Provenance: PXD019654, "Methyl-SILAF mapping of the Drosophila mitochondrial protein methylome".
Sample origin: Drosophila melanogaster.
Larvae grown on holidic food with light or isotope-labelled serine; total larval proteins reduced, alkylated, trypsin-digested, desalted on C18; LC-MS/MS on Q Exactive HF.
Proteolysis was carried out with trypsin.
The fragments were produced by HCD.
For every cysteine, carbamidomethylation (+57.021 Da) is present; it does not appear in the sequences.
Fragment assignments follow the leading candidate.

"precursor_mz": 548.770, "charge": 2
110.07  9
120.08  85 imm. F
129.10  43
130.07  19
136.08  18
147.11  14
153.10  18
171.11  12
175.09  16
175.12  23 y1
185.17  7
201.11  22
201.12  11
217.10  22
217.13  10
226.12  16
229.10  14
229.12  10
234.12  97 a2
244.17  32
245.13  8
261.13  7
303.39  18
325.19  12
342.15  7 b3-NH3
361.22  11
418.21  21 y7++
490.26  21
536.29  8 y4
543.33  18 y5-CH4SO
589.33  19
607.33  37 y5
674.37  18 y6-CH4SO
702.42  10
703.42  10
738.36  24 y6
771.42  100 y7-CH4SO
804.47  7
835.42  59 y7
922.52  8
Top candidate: NFPMAM[+15.9949]ITR
ID confidence: 99%
Elemental formula: C47H77N13O13S2
Bonds covered: 5 of 8